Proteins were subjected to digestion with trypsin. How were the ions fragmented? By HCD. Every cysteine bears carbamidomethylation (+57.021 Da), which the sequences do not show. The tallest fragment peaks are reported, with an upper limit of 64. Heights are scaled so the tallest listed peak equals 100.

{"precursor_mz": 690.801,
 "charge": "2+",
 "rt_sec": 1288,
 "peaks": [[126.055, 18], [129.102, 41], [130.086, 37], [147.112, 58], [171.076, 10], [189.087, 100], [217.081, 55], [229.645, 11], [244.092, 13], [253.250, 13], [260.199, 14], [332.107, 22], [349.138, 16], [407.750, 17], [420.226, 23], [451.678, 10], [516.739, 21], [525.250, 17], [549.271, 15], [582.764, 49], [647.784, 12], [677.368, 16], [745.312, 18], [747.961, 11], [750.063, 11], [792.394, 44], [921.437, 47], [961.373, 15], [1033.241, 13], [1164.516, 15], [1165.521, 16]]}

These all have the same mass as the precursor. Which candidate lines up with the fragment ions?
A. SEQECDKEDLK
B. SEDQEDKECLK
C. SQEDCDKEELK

Option B, SEDQEDKECLK.

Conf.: confident, 99%
Matched peaks: 147.112: y1 +K; 260.199: y2 +L; 420.226: y3 +C; 549.271: y4 +E; 677.368: y5 +K; 792.394: y6 +D; 921.437: y7 +E; 525.250: y8(2+) +Q; 1164.516: y9 +D; 582.764: y9(2+); 217.081: b2 +SE; 332.107: b3 +D; 961.373: b8; 129.102: y1-H2O; 130.086: y1-NH3; 516.739: y8-NH3(2+); 189.087: a2; 244.092: internal DQ; 1165.521: y9 13C